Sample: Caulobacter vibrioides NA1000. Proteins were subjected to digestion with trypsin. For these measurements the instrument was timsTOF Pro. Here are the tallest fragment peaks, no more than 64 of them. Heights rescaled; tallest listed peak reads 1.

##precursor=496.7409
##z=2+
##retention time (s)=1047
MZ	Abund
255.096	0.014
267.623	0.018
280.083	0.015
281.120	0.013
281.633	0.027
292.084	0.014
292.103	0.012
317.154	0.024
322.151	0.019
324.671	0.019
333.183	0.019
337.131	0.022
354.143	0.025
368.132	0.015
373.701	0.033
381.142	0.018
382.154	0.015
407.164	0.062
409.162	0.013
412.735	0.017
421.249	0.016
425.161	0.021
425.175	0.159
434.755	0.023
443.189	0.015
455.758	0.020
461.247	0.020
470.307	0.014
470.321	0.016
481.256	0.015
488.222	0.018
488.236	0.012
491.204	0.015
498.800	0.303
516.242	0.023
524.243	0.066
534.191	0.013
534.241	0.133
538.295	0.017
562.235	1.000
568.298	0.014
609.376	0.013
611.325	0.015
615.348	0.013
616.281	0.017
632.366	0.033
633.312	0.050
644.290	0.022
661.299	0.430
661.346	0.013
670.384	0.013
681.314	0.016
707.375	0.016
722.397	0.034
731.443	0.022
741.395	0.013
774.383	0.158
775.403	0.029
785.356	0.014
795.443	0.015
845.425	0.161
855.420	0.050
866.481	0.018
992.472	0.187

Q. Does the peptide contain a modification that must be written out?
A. No reportable modification.

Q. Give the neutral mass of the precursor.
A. With 1.00728 as the proton mass, (m/z − 1.00728) × 2 = 991.467 Da.

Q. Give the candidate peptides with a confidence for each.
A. HDTAHVLAE, probability 0.99

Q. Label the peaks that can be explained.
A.
m/z 562.235: b5
m/z 661.299: b6
m/z 992.472: precursor
m/z 845.425: b8
m/z 425.175: b4
m/z 774.383: b7
m/z 534.241: a5
m/z 407.164: b4-18
m/z 855.420: y8
m/z 633.312: a6
m/z 722.397: y7-18
m/z 354.143: b3
m/z 322.151: b6-18^2+
m/z 568.298: y5
m/z 488.236: precursor-17^2+

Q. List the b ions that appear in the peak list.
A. b3, b4, b5, b6, b7 and b8.

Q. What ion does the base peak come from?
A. The peak at m/z 562.235 is b5: the first 5 residues (HDTAH), charge 1+.

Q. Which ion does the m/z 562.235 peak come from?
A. m/z 562.235 = b5; the first 5 residues (HDTAH), charge 1+.